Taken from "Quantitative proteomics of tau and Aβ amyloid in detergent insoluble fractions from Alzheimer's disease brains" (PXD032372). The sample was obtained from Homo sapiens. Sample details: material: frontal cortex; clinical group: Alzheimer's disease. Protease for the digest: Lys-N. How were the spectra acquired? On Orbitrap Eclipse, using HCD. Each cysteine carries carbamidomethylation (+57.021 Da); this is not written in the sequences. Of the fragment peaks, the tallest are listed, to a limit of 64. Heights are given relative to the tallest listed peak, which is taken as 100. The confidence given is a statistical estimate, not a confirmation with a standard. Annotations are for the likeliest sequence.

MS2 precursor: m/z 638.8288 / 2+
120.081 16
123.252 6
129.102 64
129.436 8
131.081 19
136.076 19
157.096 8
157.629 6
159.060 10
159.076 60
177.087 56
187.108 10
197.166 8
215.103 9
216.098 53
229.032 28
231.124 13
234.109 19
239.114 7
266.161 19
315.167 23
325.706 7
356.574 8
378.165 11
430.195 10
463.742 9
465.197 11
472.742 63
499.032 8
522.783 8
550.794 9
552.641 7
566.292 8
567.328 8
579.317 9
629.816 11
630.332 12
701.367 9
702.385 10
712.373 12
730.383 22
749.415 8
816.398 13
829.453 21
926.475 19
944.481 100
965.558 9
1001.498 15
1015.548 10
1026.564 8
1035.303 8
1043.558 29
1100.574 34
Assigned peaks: {"177.087": "y2", "234.109": "y3", "266.161": "b2", "567.328": "b5", "730.383": "b6", "829.453": "b7", "944.481": "b8", "472.742": "b8++", "1043.558": "b9", "1100.574": "b10", "550.794": "b10++", "159.076": "y2-H2O", "216.098": "y3-H2O", "315.167": "y4-H2O", "430.195": "y5-H2O", "712.373": "b6-H2O", "926.475": "b8-H2O", "463.742": "b8-H2O++", "629.816": "precursor-H2O++", "129.102": "int VG-CO", "157.096": "int VG", "187.108": "int VD-CO", "215.103": "int VD", "239.114": "int HT", "378.165": "int YVD", "465.197": "int SYVD", "136.076": "imm(Y)"}
Peptide matches:
  KHTLSYVDVGTG - confident
Chemical formula: C56H89N15O19 | Calculated monoisotopic mass: 1275.6459 Da | Error: -2.2 ppm | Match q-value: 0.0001 | Protein's organism: Homo sapiens | Order not shown by the fragments: K1-H2, T3-S5, T11-G12